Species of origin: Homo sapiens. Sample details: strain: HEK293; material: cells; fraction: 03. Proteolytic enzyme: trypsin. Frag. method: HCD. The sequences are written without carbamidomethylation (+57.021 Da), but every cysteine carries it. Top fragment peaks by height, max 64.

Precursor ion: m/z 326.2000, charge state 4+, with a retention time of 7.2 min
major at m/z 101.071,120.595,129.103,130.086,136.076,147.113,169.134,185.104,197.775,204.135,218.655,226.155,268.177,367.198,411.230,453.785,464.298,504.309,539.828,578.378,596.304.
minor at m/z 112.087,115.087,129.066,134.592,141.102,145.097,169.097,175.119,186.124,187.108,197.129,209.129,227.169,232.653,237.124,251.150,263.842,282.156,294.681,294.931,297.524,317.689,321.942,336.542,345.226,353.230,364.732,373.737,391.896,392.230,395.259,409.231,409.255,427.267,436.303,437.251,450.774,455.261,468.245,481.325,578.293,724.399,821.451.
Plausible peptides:
  KRPVPKGATYGK - 99%
Formula: C59H100N18O15
Monoisotopic mass: 1300.7616 Da
Precursor mass error: +7.2 ppm
Explained intensity: 62%
Cleavages seen: 8 of 11
Organism: Homo sapiens
Labelled peaks:
ion	m/z
GA-CO internal	101.071
imm R-NH3	112.087
GA internal	129.066
y1-H2O+	129.103
y1-NH3+	130.086
b2-NH3++	134.592
imm Y	136.076
y1+	147.113
PV-CO internal	169.134
y2-H2O+	186.124
y2-NH3+	187.108
PV internal	197.129
y2+	204.135
PK internal	226.155
b4-NH3++	232.653
b2-NH3+	268.177
parent-NH3++++	321.942
b6-NH3++	345.226
RPV internal	353.230
y3+	367.198
b7-NH3++	373.737
y11+++	391.896
y11+++ iso1	392.230
b8-NH3++	409.255
y8++	411.230
PKGAT internal	455.261
b4-NH3+	464.298
y4+	468.245
b4+	481.325
y6-H2O+	578.293
b5+	578.378
y6+	596.304
y7+	724.399
y8+	821.451